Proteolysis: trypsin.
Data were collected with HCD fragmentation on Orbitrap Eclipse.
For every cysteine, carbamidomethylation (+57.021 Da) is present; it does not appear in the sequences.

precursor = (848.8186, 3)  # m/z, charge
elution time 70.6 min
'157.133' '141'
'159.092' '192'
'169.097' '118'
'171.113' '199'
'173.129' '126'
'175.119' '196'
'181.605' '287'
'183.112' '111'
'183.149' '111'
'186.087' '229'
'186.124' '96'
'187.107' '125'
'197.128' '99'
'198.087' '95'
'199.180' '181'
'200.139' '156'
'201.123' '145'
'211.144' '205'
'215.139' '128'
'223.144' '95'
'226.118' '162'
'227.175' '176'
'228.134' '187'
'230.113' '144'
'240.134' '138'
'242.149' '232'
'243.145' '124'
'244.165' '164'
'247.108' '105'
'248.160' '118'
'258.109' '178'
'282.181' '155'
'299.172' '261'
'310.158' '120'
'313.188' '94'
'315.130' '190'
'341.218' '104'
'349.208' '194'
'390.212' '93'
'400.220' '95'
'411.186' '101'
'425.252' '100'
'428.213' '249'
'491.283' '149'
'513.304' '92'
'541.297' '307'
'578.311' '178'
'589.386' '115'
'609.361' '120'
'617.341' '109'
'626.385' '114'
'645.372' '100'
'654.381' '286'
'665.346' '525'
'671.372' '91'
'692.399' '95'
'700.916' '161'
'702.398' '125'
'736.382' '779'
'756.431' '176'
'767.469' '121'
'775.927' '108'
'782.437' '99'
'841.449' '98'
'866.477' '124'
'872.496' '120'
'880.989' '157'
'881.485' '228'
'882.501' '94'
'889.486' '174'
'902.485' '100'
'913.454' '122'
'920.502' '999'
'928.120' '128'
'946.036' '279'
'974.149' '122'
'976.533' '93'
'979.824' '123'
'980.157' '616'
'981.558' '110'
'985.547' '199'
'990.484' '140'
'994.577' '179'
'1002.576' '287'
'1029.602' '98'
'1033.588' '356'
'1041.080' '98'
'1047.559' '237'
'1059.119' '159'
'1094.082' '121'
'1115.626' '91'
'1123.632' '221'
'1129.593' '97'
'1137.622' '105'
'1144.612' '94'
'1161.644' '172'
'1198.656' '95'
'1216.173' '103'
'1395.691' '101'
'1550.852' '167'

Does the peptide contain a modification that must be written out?
No, none.

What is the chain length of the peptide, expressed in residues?
It has 24 residues.

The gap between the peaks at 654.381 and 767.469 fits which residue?
The spacing comes out at 113.088. That corresponds to leucine or isoleucine (L/I), residue mass 113.084.

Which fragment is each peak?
[(248.160, "y2 +TK"), (349.208, "y3 +T"), (491.283, "y5 +AA"), (578.311, "y6 +S"), (665.346, "y7 +S"), (736.382, "y8 +A"), (920.502, "y10 +AL"), (1033.588, "y11 +L"), (1161.644, "y12 +Q"), (645.372, "y13++ +K"), (702.398, "y14++ +N"), (1550.852, "y15 +F"), (775.927, "y15++"), (889.486, "y17++ +QV"), (946.036, "y18++ +I"), (1002.576, "y19++ +L"), (1059.119, "y20++ +L"), (1123.632, "y21++ +E"), (1216.173, "y23++ +GQ"), (171.113, "b2 +IG"), (299.172, "b3 +Q"), (428.213, "b4 +E"), (541.297, "b5 +L"), (654.381, "b6 +L"), (767.469, "b7 +I"), (692.399, "b12++"), (756.431, "b13++ +Q"), (902.485, "y10-H2O"), (1144.612, "y12-NH3"), (411.186, "b4-NH3"), (400.220, "a4"), (513.304, "a5"), (626.385, "a6"), (186.087, "int(GQ)"), (199.180, "int(LL-CO)"), (200.139, "int(QV-CO)"), (227.175, "int(LL)"), (228.134, "int(QV)"), (230.113, "int(SAA)"), (242.149, "int(IQ)"), (243.145, "int(NK)"), (258.109, "int(QE)"), (313.188, "int(QLA)"), (315.130, "int(GQE)"), (341.218, "int(IQV)"), (390.212, "int(FNK)")]

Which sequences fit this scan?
{"IGQELLIQVFNKQLALASSAATTK": "near certain"}

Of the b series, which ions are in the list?
b2, b3, b4, b5, b6, b7, b12 and b13.